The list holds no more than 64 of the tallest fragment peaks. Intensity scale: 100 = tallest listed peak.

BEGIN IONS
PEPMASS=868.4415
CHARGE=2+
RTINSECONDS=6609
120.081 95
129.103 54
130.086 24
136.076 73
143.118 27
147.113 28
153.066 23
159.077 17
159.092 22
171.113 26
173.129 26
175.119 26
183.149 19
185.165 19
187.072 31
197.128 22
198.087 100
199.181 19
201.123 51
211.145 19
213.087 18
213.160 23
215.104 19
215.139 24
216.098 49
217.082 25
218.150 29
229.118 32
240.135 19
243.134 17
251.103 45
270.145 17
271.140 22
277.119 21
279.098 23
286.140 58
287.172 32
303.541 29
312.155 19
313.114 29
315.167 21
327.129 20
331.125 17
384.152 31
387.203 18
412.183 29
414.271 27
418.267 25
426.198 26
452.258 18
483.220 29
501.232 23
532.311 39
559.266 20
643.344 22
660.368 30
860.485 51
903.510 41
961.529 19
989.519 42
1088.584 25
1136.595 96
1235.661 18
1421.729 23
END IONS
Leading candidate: GSAVDAVFESIQNSLAK
Chance of being right: 90%
Modified residues: none
Molecular formula: C75H122N20O27
Theoretical neutral mass: 1734.8788 Da
Error: -6.0 ppm
Share of listed intensity explained: 57%
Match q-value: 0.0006
Protein match: DNA-binding protein HU (hup, Q99U17)
Protein positions: 22-38
Protein's organism: Staphylococcus aureus
What each peak is: [(120.081, "immonium F"), (129.103, "y1-18"), (130.086, "y1-17"), (143.118, "int AV-28"), (147.113, "y1"), (159.077, "int SA"), (171.113, "int AV"), (187.072, "int DA"), (198.087, "b3-18"), (201.123, "y2-17"), (215.104, "int VD"), (216.098, "b3"), (217.082, "int ES"), (218.150, "y2"), (277.119, "int FE"), (286.140, "int AVD"), (287.172, "a4"), (315.167, "b4"), (412.183, "b5-18"), (418.267, "y4"), (483.220, "b6-18"), (501.232, "b6"), (532.311, "y5"), (643.344, "y6-17"), (660.368, "y6"), (860.485, "y8"), (989.519, "y9"), (1136.595, "y10"), (1235.661, "y11"), (1421.729, "y13")]

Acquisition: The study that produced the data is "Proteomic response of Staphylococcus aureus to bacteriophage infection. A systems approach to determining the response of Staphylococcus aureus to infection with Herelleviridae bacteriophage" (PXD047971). The sample originates from Staphylococcus aureus. Sample details: strain: SA191REV (sequence type 239); material: cells; medium: LB. Proteolysis was carried out with trypsin. For these measurements the instrument was Q Exactive HF.